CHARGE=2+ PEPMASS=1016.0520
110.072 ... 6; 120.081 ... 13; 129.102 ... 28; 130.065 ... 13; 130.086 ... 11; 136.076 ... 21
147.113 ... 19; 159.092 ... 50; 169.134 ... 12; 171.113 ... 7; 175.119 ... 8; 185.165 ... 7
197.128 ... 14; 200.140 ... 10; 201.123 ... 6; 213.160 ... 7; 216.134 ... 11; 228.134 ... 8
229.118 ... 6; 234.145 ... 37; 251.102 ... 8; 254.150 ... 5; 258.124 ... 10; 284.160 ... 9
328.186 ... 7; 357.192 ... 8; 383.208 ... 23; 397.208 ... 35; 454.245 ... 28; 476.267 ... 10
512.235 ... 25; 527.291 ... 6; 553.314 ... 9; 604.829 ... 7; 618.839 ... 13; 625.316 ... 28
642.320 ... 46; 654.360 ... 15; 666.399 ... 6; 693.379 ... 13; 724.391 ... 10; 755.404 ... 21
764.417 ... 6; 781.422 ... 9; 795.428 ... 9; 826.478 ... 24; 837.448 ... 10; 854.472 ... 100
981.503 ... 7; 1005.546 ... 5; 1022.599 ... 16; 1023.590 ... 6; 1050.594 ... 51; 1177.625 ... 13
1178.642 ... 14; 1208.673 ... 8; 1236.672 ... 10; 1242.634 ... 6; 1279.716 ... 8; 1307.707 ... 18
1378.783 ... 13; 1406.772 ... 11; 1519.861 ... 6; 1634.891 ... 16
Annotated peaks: 129.102 (y1-H2O); 130.086 (y1-NH3); 136.076 (imm. Y); 147.113 (y1); 159.092 (imm. W); 169.134 (int(VP-CO)); 171.113 (int(AV)); 185.165 (int(LV-CO)); 197.128 (int(VP)); 201.123 (int(DL-CO)); 213.160 (int(LV)); 216.134 (y2-H2O); 229.118 (int(DL)); 234.145 (y2); 251.102 (int(YS)); 258.124 (int(WA)); 328.186 (int(DLV)); 357.192 (int(VWA)); 383.208 (int(PVW)); 397.208 (y3); 454.245 (int(PVWA)); 476.267 (b8^2+); 512.235 (y4); 527.291 (b4); 553.314 (int(PVWAV)); 618.839 (b10^2+); 625.316 (y5); 642.320 (b5); 654.360 (b11^2+); 666.399 (int(PVWAVL)); 724.391 (y6); 755.404 (b6); 795.428 (y7); 826.478 (a7); 837.448 (b7-NH3); 854.472 (b7); 981.503 (y8); 1022.599 (a9); 1050.594 (b9); 1177.625 (y10); 1208.673 (a10); 1236.672 (b10); 1279.716 (a11); 1307.707 (b11); 1378.783 (a12); 1406.772 (b12); 1519.861 (b13); 1634.891 (b14)
Call: RQLEDLVPVWAVLDYSK
Assignment confidence: confident
Formula: C94H147N23O27 | Calculated monoisotopic mass: 2030.0837 Da | Precursor error: +2.8 ppm | Explained intensity: 86% | From protein: Acetolactate synthase small subunit (ilv-4, Q1K5I3) | Taxon: Neurospora crassa

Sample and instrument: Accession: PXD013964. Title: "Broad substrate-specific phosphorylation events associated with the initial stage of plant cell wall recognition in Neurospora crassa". The specimen is from Neurospora crassa. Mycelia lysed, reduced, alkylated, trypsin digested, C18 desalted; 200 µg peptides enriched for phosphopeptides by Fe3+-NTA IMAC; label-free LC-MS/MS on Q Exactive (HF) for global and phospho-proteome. Sample conditions: strain: FGSC 2489; genotype: wild type; medium: Vogel's salts, pre-grown on 2% sucrose; treatment: glucomannodextrins; dose: 2 mM; time: 2 minute. Proteins were digested with trypsin.